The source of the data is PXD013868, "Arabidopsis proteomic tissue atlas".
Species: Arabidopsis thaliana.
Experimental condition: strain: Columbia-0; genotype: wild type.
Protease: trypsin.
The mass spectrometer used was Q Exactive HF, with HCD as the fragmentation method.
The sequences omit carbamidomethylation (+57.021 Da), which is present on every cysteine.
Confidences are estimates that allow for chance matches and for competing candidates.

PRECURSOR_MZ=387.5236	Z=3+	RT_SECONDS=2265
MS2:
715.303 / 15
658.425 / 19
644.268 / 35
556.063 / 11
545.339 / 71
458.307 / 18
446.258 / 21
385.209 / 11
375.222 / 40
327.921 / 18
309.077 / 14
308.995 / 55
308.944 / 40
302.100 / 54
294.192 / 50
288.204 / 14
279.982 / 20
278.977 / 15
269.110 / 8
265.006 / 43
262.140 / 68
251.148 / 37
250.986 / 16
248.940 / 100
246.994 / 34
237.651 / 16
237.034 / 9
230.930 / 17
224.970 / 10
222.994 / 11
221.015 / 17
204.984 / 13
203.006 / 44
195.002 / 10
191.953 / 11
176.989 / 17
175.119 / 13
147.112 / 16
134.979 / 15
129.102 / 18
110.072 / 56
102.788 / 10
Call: IHYDDAAIDK - almost certain
Molecular formula: C51H77N13O18
Monoisotopic mass: 1159.5510 Da
Error: -1.7 ppm
Matched intensity: 27%
Bonds covered: 6 of 9
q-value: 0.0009
Precursor neutral mass: 1159.549 Da
Order not shown by the fragments: I1-H2, Y3-D5
Fragment annotation: 110.072 H immonium, 129.102 y1-H2O, 147.112 y1, 251.148 b2, 262.140 y2, 375.222 y3, 446.258 y4, 644.268 b5, 715.303 b6